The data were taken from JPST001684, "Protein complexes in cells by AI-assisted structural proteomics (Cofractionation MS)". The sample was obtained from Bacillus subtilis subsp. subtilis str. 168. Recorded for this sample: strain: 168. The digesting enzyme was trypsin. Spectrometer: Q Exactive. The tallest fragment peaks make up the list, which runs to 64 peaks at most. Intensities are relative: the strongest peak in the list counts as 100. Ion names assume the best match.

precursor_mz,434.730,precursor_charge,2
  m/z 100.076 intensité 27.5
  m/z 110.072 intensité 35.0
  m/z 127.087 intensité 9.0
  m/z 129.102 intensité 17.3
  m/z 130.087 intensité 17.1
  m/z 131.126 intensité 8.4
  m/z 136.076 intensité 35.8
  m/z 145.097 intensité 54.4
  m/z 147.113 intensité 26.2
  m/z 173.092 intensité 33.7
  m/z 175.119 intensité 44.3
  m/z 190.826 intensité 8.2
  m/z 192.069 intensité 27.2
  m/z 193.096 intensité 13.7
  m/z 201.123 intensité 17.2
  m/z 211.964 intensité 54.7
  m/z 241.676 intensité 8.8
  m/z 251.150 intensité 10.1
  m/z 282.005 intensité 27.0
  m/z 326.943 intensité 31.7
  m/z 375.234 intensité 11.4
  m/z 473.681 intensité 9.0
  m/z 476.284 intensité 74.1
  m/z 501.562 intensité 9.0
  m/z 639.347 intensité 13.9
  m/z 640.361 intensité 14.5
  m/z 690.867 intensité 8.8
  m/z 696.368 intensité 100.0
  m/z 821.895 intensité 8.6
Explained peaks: {"175.119": "y_1 +R", "375.234": "y_3 +SI", "476.284": "y_4 +T", "639.347": "y_5 +Y", "696.368": "y_6 +G", "173.092": "b_2 +AT", "145.097": "a_2", "201.123": "internal SI", "136.076": "imm. Y"}
First choice: ATGYTSIR
Probability correct: 99%
PTMs: none
Elemental formula: C37H61N11O13
Calculated mass: 867.4450 Da
Intensity explained: 51%
Cleavages seen: 5 of 7
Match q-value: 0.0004
Protein: General stress protein 18 (yfkM, P80876)
Location: 121-128
Measured neutral mass: 867.445 Da
Residues whose order the peaks leave open: A1-T2, S6-I7